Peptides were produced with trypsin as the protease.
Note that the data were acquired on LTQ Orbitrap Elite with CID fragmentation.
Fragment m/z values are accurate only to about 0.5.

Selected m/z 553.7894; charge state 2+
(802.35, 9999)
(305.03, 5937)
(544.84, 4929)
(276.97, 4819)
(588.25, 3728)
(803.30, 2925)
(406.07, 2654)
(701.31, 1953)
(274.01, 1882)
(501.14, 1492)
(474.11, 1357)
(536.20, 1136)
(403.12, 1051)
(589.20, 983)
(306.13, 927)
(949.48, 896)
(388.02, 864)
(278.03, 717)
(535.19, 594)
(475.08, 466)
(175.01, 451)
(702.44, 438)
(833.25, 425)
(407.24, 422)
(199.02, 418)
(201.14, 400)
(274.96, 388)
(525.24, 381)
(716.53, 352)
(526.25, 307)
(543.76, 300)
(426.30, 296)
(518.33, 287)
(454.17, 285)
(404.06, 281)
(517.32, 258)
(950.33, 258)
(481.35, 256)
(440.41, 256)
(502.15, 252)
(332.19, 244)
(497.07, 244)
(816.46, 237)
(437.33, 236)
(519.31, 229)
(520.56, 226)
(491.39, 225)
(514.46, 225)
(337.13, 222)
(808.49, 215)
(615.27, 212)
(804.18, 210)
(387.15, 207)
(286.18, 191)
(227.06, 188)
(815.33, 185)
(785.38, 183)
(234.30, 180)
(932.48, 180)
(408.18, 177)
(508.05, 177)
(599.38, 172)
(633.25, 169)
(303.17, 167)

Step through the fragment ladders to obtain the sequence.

The neutral mass calculated from the precursor m/z 553.7894 and charge 2+ is 1105.564 Da.

Beginning at water plus a proton (19.018), read the y ions from the C-terminus:
y1 175.01: +155.99 = R
y2 274.01: +99.00 = V
y3 403.12: +129.11 = E
y4 474.11: +70.99 = A
y5 588.25: +114.14 = N
y6 701.31: +113.06 = L/I
y7 802.35: +101.04 = T
y8 949.48: +147.13 = F
What remains between the final y ion and the whole peptide (MH+)? 157.09 = a stretch that the mass alone does not identify

b ladder, starting at 1.007 for a proton, read from the N-terminus:
b? 305.03: +304.02 = a stretch that the mass alone does not identify
b? 406.07: +101.04 = T
b? 633.25: +227.18 = a gap that may be A + R, or K/Q + V, or L/I + N (this step gives no order)
b? 833.25: +200.00 = a gap that may be A + E, or L/I + S, or T + V (this step gives no order)
Subtracting water and the last b ion from MH+: 255.31 = a gap that may be R + V (this step gives no order)

That gives <157.09>FTLNAEVR; these steps do not settle the rest. Each L may be isoleucine.

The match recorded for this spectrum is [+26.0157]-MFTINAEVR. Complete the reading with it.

- [+26.0157]-M: calculated 157.056, observed 157.09
Its calculated mass is 1105.559 Da, and the precursor gives 1105.564.

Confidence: probable, 85%
Labelled peaks: 802.35 = y7+, 305.03 = b2+, 544.84 = prec-H2O++, 276.97 = a2+, 588.25 = y5+, 803.30 = y7+ isotope, 406.07 = b3+, 701.31 = y6+, 274.01 = y2+, 501.14 = b4-H2O+, 474.11 = y4+, 403.12 = y3+, 589.20 = y5+ isotope, 949.48 = y8+, 388.02 = b3-H2O+, 475.08 = y4+ isotope, 175.01 = y1+, 702.44 = y6+ isotope, 833.25 = b7+, 407.24 = b3+ isotope, 404.06 = y3+ isotope, 950.33 = y8+ isotope, 502.15 = b4-H2O+ isotope, 615.27 = b5-H2O+, 633.25 = b5+